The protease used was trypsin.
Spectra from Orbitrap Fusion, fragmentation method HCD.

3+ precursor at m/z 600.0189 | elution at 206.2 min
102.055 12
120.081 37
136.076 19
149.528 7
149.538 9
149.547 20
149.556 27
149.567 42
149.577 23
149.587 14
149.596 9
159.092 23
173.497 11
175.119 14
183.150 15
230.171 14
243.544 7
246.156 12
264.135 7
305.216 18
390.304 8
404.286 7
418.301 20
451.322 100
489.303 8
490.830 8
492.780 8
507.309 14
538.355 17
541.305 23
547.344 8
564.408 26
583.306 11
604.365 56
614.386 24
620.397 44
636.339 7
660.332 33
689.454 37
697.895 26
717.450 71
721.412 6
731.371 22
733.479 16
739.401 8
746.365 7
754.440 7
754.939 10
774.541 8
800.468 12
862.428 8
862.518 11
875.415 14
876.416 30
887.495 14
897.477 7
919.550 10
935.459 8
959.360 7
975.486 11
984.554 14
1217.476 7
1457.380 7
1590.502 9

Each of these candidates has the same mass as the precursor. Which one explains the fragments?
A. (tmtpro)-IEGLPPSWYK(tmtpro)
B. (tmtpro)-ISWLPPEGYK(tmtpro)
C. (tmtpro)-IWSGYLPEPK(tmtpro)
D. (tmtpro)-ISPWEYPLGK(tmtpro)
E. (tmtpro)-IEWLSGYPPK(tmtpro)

Answer A: (tmtpro)-IEGLPPSWYK(tmtpro).

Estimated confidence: 0.99
Marked peaks:
451.322  y1
614.386  y2
800.468  y3
887.495  y4
984.554  y5
492.780  y5(2+)
541.305  y6(2+)
418.301  b1
547.344  b2
604.365  b3
717.450  b4
390.304  a1
689.454  a4
102.055  Imm-E
136.076  Imm-Y
159.092  Imm-W
305.216  cleaved tag